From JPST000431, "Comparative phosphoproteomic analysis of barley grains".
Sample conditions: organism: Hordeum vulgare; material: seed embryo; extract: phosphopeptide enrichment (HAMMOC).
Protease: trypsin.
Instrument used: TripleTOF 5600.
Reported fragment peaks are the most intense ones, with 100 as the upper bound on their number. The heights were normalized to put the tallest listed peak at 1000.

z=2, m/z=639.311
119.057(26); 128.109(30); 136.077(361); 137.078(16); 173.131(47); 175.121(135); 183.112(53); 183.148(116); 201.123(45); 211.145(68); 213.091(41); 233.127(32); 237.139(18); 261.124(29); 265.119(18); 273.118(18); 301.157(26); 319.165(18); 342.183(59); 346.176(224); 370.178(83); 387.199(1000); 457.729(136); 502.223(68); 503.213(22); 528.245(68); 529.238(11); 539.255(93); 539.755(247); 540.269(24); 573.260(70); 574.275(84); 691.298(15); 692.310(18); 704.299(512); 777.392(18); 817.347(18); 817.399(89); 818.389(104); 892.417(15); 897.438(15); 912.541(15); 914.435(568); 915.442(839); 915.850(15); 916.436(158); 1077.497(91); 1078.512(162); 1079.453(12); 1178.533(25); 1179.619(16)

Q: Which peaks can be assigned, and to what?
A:
m/z 175.121: y1 +R
m/z 387.199: y3 +PD
m/z 502.223: y4 +D
m/z 573.260: y5 +A
m/z 704.299: y6 +M
m/z 817.399: y7 +I
m/z 914.435: y8 +P
m/z 457.729: y8²⁺
m/z 1077.497: y9 +Y
m/z 539.255: y9²⁺
m/z 1178.533: y10 +T
m/z 201.123: b2 +VT
m/z 273.118: y2-NH3
m/z 370.178: y3-NH3
m/z 183.112: b2-H2O
m/z 346.176: b3-H2O
m/z 173.131: a2
m/z 183.148: internal-PI-CO
m/z 211.145: internal-PI
m/z 233.127: internal-YP-CO
m/z 261.124: internal-YP
m/z 265.119: internal-TY
m/z 342.183: internal-PIM
m/z 528.245: internal-PIMAD
m/z 136.077: Imm-Y

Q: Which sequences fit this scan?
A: VTYPIMADPDR, probability 99%

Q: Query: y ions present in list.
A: y1, y3, y4, y5, y6, y7, y8, y9 and y10.

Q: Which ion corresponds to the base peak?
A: m/z 387.199 corresponds to y3, i.e. the last 3 residues (PDR), charge 1+.

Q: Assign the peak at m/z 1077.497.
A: m/z 1077.497 = y9; the last 9 residues (YPIMADPDR), charge 1+.